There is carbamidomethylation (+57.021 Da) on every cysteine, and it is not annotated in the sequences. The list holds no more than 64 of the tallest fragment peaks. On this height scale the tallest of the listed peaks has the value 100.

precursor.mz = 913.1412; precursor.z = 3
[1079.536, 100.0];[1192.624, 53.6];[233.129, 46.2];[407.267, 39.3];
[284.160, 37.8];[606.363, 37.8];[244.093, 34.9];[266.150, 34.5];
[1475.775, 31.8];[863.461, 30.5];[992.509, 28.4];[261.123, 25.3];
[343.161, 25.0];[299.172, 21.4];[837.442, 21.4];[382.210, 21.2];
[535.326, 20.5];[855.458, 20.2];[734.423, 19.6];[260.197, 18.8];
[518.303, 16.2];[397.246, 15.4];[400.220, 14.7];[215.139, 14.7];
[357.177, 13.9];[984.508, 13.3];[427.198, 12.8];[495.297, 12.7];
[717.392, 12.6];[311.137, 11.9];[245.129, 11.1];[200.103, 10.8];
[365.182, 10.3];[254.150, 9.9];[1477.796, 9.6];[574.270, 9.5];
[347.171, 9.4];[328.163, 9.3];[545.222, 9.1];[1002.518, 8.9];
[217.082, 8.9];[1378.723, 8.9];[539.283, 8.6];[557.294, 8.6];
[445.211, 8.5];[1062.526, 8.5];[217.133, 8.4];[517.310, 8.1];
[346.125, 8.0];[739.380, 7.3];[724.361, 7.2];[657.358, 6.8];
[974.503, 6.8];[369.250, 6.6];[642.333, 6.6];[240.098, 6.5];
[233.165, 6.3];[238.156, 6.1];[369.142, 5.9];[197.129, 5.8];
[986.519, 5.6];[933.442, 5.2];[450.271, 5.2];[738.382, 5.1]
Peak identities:
int LT-H2O: 197.129
int QA: 200.103
int LT: 215.139
int SE: 217.082
int FP-CO: 217.133
int PY-CO: 233.129
int DQ: 244.093
int FP: 245.129
y2: 260.197
int PY: 261.123
int PSV-H2O: 266.150
int PSV: 284.160
b3: 299.172
int QAQ: 328.163
int DQV: 343.161
int SEE: 346.125
int AQF: 347.171
int IDQ: 357.177
b4-H2O: 382.210
int PSVL: 397.246
b4: 400.220
y3: 407.267
int PYPS: 445.211
b5-H2O: 495.297
y4-H2O: 517.310
y4-NH3: 518.303
y4: 535.326
y5: 606.363
int PYPSVL: 657.358
y6-NH3: 717.392
y6: 734.423
b8-H2O: 837.442
b8: 855.458
y7: 863.461
y8-H2O: 974.503
b9-H2O: 984.508
y8: 992.509
b9: 1002.518
y9: 1079.536
y10: 1192.624
y12: 1378.723
y13: 1475.775
Leading candidate: GQLTIDQVFPYPSVLSEEQAQFLK
Estimated probability: 99%
Alternative assignments: none close
Modifications: none; Explained intensity: 84%; Backbone bonds with an ion: 15 of 23; Species: Mus musculus; Order not shown by the fragments: G1-L3, I5-V8, P10-Y11, S13-V14, L23-K24

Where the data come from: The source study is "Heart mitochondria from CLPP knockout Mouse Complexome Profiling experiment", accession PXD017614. The sample analysed here came from Mus musculus. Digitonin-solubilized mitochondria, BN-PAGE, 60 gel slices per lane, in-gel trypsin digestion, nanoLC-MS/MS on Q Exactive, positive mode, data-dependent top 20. Recorded for this sample: material: heart mitochondria; extract: digitonin, BN-PAGE gel slices. Enzyme used for proteolysis: trypsin. The measurements were made on Q Exactive. Fragments with a clear isotope pattern were recalculated as singly charged ions.